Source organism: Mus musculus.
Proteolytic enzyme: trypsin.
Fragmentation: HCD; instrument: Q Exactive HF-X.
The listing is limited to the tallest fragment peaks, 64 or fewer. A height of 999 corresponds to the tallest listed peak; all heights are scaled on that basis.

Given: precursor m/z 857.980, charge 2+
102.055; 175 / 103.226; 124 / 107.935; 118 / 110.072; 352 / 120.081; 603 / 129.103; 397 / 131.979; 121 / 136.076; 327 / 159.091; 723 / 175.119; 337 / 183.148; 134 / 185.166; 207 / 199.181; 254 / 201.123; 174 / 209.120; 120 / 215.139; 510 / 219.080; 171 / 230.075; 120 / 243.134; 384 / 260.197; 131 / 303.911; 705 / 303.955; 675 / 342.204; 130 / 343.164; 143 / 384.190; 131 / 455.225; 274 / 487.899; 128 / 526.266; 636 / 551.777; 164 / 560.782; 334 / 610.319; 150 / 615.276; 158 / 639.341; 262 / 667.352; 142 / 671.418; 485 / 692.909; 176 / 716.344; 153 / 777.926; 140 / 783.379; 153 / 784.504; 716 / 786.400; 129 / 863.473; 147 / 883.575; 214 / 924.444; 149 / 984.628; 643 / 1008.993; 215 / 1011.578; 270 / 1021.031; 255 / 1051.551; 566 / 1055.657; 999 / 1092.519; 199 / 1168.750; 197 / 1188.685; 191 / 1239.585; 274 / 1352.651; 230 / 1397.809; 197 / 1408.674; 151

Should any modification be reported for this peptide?
No modification to report.

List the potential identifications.
MSVDNLATVIGVNLIR (99%)

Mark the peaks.
175.119 (y1), 219.080 (b2), 343.164 (int. DNL), 671.418 (y6), 784.504 (y7), 883.575 (y8), 984.628 (y9), 1055.657 (y10), 1168.750 (y11), 1397.809 (y13)

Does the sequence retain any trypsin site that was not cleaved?
No site was missed.

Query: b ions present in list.
b2.

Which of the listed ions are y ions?
y1, y6, y7, y8, y9, y10, y11 and y13.

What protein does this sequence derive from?
Rho GTPase-activating protein 25 (Arhgap25, Q8BYW1), residues 308 to 323.